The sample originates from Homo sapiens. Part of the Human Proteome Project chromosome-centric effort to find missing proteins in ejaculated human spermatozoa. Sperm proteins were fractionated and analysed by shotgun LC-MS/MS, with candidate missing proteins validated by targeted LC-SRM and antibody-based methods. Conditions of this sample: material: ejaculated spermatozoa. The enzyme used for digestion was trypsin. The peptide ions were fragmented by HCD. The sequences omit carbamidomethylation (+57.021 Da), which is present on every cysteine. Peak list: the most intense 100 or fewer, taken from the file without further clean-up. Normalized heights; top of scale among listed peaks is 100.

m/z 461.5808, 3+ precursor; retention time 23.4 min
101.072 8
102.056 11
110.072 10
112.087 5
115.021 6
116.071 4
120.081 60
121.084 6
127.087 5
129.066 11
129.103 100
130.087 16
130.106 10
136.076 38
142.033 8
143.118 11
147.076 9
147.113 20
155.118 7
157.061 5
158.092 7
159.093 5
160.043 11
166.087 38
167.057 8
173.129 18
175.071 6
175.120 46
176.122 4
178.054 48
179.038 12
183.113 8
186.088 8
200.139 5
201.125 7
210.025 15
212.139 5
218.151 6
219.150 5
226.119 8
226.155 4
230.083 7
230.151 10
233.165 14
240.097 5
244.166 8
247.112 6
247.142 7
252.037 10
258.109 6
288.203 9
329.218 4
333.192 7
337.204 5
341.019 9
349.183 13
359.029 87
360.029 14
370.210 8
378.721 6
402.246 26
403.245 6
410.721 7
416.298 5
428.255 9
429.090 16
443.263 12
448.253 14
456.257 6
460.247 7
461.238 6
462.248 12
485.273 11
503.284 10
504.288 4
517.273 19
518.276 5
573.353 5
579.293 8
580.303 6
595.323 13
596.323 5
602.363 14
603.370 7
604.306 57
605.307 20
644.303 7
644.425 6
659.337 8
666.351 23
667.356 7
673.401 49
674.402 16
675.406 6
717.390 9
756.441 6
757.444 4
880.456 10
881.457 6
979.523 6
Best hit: SSTKVYISDNLR
How sure: 0.99
Precursor mass error: +0.3 ppm
Protein match: Nuclear pore membrane glycoprotein 210-like (NUP210L, Q5VU65)
Location: 387-398
Protein's organism: Homo sapiens
Order not shown by the fragments: T3-K4
Labelled peaks: 175.120 y(1) | 288.203 y(2) | 402.246 y(3) | 517.273 y(4) | 604.306 y(5) | 717.390 y(6) | 880.456 y(7) | 979.523 y(8) | 175.071 b(2) | 503.284 b(5) | 666.351 b(6) | 158.092 y(1)-NH3 | 157.061 b(2)-H2O | 258.109 b(3)-H2O | 485.273 b(5)-H2O | 147.076 a(2) | 329.218 int. TKV | 112.087 R-NH3 immonium | 136.076 Y immonium | 176.122 y(1) iso1 | 403.245 y(3) iso1 | 504.288 b(5) iso1 | 518.276 y(4) iso1 | 605.307 y(5) iso1 | 667.356 b(6) iso1 | 881.457 y(7) iso1